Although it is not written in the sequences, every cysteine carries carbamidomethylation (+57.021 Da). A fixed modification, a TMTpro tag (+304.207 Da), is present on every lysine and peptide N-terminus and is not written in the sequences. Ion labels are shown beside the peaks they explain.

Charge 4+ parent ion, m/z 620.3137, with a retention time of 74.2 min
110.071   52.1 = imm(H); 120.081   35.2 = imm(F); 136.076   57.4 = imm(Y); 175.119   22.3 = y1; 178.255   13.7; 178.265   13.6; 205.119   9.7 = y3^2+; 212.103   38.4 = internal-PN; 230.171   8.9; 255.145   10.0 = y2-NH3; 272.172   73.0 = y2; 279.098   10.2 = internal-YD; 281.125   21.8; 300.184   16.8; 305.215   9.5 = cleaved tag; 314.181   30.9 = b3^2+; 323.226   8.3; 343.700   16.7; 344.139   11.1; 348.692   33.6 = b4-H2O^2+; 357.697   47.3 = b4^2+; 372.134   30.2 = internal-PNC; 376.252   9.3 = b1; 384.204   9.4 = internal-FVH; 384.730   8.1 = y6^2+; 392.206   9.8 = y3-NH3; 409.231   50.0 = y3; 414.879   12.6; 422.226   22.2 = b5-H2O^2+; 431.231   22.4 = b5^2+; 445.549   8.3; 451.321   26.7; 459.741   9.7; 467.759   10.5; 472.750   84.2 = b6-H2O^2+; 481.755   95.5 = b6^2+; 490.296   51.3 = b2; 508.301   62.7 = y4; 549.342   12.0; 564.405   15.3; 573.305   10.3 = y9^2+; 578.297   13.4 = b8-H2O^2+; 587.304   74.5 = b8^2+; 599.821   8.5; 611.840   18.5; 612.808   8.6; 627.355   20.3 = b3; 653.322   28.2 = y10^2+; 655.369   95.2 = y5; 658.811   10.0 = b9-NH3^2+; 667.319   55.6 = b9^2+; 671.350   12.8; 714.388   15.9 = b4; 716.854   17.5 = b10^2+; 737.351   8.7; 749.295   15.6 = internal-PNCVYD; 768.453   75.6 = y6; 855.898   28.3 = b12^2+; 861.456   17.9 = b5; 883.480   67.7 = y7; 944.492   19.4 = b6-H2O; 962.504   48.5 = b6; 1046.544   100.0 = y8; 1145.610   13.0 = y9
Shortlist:
* ANHSFTPNCVYDLFVHPR, probability 0.99
Chemical formula: C106[13C]7H165N29[15N]2O30S; Calculated monoisotopic mass: 2477.2235 Da; Explained intensity: 86%; Bonds covered: 16 of 17; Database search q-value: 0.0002; Protein match: Histone-lysine N-methyltransferase SETD7 (Setd7, Q8VHL1); Observed mass: 2477.226 Da; Residues whose order the peaks leave open: P7-N8

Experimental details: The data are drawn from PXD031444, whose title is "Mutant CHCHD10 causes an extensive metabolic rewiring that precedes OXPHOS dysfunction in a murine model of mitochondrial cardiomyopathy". In terms of species, the sample is from Mus musculus. The sample: material: heart. The protease used was trypsin. Measured on Orbitrap Fusion Lumos (HCD).